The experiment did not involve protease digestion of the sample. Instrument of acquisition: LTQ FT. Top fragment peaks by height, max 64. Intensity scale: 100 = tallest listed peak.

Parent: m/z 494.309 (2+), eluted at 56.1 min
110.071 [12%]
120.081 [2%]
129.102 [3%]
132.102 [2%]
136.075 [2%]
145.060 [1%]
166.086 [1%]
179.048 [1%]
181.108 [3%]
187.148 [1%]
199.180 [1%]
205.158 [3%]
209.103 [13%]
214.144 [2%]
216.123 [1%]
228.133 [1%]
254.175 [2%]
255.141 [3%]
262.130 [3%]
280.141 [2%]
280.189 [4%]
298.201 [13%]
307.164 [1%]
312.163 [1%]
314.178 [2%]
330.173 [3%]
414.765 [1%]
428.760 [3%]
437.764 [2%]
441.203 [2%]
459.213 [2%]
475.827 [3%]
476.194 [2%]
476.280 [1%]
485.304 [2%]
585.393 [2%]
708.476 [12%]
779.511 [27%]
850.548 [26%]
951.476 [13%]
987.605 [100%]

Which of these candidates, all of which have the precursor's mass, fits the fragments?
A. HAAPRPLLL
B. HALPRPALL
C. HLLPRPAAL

Option A: HAAPRPLLL.

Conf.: 98%
Labelled peaks: {"110.071": "imm(H)", "132.102": "y1", "181.108": "a2", "209.103": "b2", "262.130": "b3-H2O", "280.141": "b3", "307.164": "b6-NH3++", "428.760": "b8++", "485.304": "precursor-H2O++", "708.476": "y6", "779.511": "y7", "850.548": "y8", "987.605": "precursor"}